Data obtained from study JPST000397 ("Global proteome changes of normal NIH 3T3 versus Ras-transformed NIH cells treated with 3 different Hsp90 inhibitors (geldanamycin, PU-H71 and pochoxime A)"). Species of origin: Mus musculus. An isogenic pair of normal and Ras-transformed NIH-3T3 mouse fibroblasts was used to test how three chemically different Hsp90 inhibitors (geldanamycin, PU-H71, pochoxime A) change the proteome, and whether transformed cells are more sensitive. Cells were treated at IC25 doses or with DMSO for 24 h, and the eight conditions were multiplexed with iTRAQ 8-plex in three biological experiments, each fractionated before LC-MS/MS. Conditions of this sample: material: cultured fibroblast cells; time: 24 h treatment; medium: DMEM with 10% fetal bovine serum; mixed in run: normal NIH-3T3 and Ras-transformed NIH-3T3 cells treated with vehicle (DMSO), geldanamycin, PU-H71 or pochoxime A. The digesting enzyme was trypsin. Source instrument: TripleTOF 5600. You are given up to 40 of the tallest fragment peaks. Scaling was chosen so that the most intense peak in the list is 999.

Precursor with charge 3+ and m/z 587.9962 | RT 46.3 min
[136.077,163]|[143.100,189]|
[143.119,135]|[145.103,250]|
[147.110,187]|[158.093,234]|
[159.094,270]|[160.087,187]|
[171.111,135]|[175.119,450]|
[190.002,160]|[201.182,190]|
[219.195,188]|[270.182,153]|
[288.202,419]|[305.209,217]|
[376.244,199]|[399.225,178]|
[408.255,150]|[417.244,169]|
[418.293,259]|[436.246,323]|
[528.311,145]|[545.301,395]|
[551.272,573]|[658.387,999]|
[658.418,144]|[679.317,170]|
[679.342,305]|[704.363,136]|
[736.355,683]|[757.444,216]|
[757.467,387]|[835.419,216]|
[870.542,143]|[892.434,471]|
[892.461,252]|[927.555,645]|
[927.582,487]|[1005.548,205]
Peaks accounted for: internal-GL-CO at 143.119, y1-NH3+ at 158.093, internal-GL at 171.111, y1+ at 175.119, internal-VGL at 270.182, y2+ at 288.202, whole tag at 305.209, a1+ at 408.255, y3+ at 417.244, b1+ at 436.246, y4+ at 545.301, b2+ at 551.272, y5+ at 658.387, b3+ at 679.342, b4+ at 736.355, y6+ at 757.467, b5+ at 835.419, y7+ at 870.542, b6+ at 892.461, y8+ at 927.555, b7+ at 1005.548
Match: (itraq8)-MDQGVGLVLQELR [0.99]
Modified residues: an iTRAQ 8-plex tag on the N-terminus; Molecular formula: C69[13C]7H132N21[15N]O23S; Precursor error: -5.3 ppm; Cleavages seen: 12 of 12; Source protein: N-sulfoglucosamine sulfohydrolase (Sgsh, Q9JHK6); Residues: 246-258; Species: Mus musculus; Neutral mass: 1760.967 Da; Order not fixed by the main ion series: none